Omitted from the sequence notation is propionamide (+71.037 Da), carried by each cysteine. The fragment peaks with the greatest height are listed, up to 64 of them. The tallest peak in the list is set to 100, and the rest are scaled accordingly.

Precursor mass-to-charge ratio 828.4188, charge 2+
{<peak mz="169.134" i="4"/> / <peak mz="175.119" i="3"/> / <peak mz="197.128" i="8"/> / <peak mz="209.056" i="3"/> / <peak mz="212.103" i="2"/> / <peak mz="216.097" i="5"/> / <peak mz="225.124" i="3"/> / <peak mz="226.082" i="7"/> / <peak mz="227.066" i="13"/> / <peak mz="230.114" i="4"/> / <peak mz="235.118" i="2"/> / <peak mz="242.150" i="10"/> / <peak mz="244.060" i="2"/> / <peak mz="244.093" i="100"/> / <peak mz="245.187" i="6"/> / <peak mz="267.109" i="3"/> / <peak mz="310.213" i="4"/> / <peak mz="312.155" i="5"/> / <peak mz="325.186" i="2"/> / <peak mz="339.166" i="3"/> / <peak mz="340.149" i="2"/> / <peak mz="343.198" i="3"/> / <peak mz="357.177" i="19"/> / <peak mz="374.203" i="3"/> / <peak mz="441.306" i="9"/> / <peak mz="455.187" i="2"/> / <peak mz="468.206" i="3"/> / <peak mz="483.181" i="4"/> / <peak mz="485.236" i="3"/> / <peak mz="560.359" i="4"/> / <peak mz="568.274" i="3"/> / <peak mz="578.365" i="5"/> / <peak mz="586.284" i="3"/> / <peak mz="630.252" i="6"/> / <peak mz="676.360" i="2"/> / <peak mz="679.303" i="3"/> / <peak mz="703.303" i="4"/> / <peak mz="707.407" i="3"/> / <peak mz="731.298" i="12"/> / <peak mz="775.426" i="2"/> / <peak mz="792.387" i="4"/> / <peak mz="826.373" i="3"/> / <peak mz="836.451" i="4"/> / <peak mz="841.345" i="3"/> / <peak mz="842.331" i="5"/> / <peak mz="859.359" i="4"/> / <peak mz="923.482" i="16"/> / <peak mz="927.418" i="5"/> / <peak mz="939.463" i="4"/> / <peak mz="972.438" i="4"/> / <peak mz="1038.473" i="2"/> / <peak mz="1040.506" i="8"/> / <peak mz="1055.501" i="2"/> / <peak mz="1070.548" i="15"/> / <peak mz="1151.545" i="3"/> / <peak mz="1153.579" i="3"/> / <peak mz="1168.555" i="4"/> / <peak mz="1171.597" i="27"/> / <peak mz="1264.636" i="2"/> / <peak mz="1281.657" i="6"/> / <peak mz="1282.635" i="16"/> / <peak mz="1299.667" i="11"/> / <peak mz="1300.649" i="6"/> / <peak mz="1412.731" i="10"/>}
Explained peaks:
  245.187 y2 +LL
  441.306 y4 +PV
  578.365 y5 +H
  707.407 y6 +E
  836.451 y7 +E
  923.482 y8 +S
  1070.548 y9 +F
  1171.597 y10 +T
  1299.667 y11 +Q
  1412.731 y12 +L
  244.093 b2 +DQ
  357.177 b3 +L
  485.236 b4 +Q
  586.284 b5 +T
  1153.579 y10-H2O
  1281.657 y11-H2O
  1282.635 y11-NH3
  226.082 b2-H2O
  227.066 b2-NH3
  339.166 b3-H2O
  340.149 b3-NH3
  468.206 b4-NH3
  568.274 b5-H2O
  216.097 a2
  169.134 int(PV-CO)
  197.128 int(PV)
  212.103 int(QT-H2O)
  230.114 int(QT)
  235.118 int(HP)
  242.150 int(QL)
  267.109 int(EH)
  310.213 int(PVL)
  325.186 int(LQT-H2O)
  343.198 int(LQT)
  483.181 int(SEEH)
Interpretation: DQLQTFSEEHPVLL (prob. 0.99)
Formula: C74H114N18O25
Error: +1.7 ppm
Backbone bonds with an ion: 10 of 13
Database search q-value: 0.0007

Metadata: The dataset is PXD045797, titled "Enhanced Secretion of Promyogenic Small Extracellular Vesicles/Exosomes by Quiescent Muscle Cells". The sample was obtained from Mus musculus. Sample conditions: strain: C2C12A2 myoblast subclone; material: small extracellular vesicles (exosomes) from culture supernatant; extract: ultracentrifugation exosome pellet, SDS-PAGE in-gel trypsin digest. Proteins were subjected to digestion with trypsin. Tandem mass spectra were obtained on Orbitrap Exploris 240 by means of HCD fragmentation.